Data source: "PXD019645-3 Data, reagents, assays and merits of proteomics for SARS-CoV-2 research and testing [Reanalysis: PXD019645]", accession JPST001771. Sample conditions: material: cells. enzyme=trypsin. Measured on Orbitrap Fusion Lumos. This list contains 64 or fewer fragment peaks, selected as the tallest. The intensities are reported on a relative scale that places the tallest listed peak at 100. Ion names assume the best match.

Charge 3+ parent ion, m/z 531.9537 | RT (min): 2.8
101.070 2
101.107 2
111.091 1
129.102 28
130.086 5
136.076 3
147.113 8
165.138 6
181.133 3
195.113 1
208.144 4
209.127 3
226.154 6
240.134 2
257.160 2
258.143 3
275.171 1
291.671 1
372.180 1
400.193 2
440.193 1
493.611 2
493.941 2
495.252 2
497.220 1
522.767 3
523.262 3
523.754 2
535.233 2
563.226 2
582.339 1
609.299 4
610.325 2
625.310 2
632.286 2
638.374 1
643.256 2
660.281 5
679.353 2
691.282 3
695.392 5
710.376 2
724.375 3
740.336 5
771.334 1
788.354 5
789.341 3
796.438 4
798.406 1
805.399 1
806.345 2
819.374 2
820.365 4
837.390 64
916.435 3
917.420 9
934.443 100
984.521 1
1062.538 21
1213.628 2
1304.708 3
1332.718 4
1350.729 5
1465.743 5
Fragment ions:
147.113,y(1)
638.374,y(5)
695.392,y(6)
796.438,y(7)
984.521,y(9)
493.611,y(13)(3+)
400.193,b(3)
610.325,b(5)
798.406,b(7)
1213.628,b(11)
724.375,b(13)(2+)
129.102,y(1)-H2O
130.086,y(1)-NH3
679.353,b(6)-H2O
582.339,a(5)
101.070,immonium Q
101.107,immonium K
493.941,y(13)(3+) 13C
Sequences that fit:
1. DQRPLSTTGTRPHK 90%
Mods: none | Formula: C66H112N24O22 | Error: +0.6 ppm | Intensity explained: 19% | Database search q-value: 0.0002 | Precursor neutral mass: 1592.839 Da | Order not shown by the fragments: Q2-R3, P4-L5, S6-T7, T10-R11, P12-H13